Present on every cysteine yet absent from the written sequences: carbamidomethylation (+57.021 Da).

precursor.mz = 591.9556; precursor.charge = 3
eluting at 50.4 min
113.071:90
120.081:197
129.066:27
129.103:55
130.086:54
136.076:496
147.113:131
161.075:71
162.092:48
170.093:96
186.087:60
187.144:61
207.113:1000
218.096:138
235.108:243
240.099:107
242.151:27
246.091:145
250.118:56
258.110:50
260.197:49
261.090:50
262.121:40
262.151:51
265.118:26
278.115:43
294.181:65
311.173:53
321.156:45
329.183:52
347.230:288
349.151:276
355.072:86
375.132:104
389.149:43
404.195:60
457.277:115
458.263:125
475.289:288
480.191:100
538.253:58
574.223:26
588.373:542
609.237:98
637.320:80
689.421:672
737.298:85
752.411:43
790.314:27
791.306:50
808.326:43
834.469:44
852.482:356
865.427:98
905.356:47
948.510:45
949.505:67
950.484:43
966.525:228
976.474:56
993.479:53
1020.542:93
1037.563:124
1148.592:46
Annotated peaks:
y1: 147.113
y2: 260.197
y3: 347.230
y4: 475.289
y5: 588.373
y6: 689.421
y7: 852.482
y8: 966.525
y9: 1037.563
b2: 235.108
b3: 349.151
b4: 480.191
b5: 609.237
b6: 737.298
b7: 808.326
y1-H2O: 129.103
y1-NH3: 130.086
y4-H2O: 457.277
y4-NH3: 458.263
y7-H2O: 834.469
y8-H2O: 948.510
y8-NH3: 949.505
y9-NH3: 1020.542
y10-NH3: 1148.592
b7-H2O: 790.314
b7-NH3: 791.306
b8-NH3: 905.356
a2: 207.113
a3: 321.156
AN internal: 186.087
NM-CO internal: 218.096
EQ-H2O internal: 240.099
IQ internal: 242.151
NM internal: 246.091
NY-CO internal: 250.118
EQ internal: 258.110
ME internal: 261.090
FN internal: 262.121
YT internal: 265.118
NY internal: 278.115
IQS-H2O internal: 311.173
IQS internal: 329.183
NME internal: 375.132
MEQ internal: 389.149
immonium F: 120.081
immonium Y: 136.076
Peptide call: SFNMEQANYTIQSLK
Probability correct: 99%
Formula: C77H120N20O26S
Calculated monoisotopic mass: 1772.8403 Da
Precursor mass error: +2.6 ppm
Intensity explained: 86%
Cleavages seen: 13 of 14
Protein match: Charged multivesicular body protein 5 (CHMP5, Q9NZZ3)
Protein's organism: Homo sapiens
Precursor neutral mass: 1772.845 Da
Order taken from the database: S1-F2

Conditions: The sample derives from Homo sapiens. MS2 fragmentation method: HCD.